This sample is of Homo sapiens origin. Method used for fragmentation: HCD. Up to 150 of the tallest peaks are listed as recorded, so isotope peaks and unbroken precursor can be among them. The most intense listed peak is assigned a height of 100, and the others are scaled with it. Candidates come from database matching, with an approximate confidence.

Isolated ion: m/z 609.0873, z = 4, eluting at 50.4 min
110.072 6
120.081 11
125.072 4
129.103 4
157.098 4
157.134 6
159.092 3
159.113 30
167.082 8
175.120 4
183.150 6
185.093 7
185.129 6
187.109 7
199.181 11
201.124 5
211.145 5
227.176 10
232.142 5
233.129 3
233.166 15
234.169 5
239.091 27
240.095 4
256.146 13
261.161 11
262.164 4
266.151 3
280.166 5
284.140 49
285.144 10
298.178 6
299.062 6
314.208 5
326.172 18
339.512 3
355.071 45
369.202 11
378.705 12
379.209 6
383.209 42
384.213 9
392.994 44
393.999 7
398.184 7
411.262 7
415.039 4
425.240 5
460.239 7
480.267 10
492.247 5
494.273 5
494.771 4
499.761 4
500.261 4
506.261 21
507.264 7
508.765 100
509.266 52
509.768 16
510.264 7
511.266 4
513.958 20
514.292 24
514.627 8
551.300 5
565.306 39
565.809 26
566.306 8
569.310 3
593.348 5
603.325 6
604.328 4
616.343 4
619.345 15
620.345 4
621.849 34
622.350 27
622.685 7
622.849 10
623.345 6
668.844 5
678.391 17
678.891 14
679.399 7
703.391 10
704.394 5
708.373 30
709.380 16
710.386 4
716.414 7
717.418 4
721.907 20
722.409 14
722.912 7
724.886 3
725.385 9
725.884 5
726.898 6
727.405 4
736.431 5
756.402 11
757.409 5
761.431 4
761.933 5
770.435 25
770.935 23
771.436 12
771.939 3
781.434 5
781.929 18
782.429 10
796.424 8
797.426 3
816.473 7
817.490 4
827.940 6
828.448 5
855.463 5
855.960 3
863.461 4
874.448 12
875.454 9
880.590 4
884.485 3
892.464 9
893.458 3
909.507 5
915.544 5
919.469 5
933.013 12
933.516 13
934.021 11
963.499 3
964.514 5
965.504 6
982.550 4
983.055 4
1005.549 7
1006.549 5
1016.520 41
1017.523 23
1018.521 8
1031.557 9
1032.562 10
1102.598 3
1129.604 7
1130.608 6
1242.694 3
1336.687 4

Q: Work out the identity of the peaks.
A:
110.072  imm. H
157.098  internal PS-CO
159.092  imm. W
159.113  a(2)
167.082  internal PS-H2O
175.120  y(1)
183.150  internal PL-CO
185.093  internal PS
187.109  b(2)
199.181  internal LL-CO
201.124  internal SL
211.145  internal PL
227.176  internal LL
232.142  y(2)
256.146  internal PW-CO
266.151  b(3)-H2O
280.166  internal PSL-H2O
284.140  internal PW
285.144  internal PW M+1
298.178  internal PSL
314.208  internal SLL
326.172  internal PLD
339.512  y(8) 3+
369.202  y(3)
378.705  y(6) 2+
379.209  y(6) 2+ M+1
383.209  internal VPW
384.213  internal VPW M+1
398.184  internal PYH
411.262  internal PSLL
425.240  internal VPLD
460.239  y(7) 2+
506.261  y(4)
507.264  y(4) M+1
508.765  y(8) 2+
509.266  y(8) 2+ M+1
509.768  y(8) 2+ M+2
511.266  internal LPYH
513.958  y(13) 3+
514.292  y(13) 3+ M+1
514.627  y(13) 3+ M+2
551.300  b(5)-H2O
565.306  y(9) 2+
565.809  y(9) 2+ M+1
566.306  y(9) 2+ M+2
569.310  b(5)
593.348  internal PWVPL
619.345  y(5)
620.345  y(5) M+1
621.849  y(10) 2+
622.350  y(10) 2+ M+1
622.849  y(10) 2+ M+2
623.345  internal PLDPSL
678.391  y(11) 2+
678.891  y(11) 2+ M+1
679.399  y(11) 2+ M+2
708.373  internal PWVPLD
709.380  internal PWVPLD M+1
710.386  internal PWVPLD M+2
721.907  y(12) 2+
722.409  y(12) 2+ M+1
722.912  y(12) 2+ M+2
756.402  y(6)
757.409  y(6) M+1
761.431  b(7)-H2O
770.435  y(13) 2+
770.935  y(13) 2+ M+1
771.436  y(13) 2+ M+2
771.939  y(13) 2+ M+3
827.940  y(14) 2+
828.448  y(14) 2+ M+1
884.485  y(15) 2+
919.469  y(7)
933.013  y(16) 2+
933.516  y(16) 2+ M+1
934.021  y(16) 2+ M+2
982.550  y(17) 2+
983.055  y(17) 2+ M+1
1016.520  y(8)
1017.523  y(8) M+1
1018.521  y(8) M+2
1129.604  y(9)
1130.608  y(9) M+1
1242.694  y(10)

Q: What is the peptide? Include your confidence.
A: SVPWVPLDPSLLLPYHIHHGR
Chance of being right: 0.99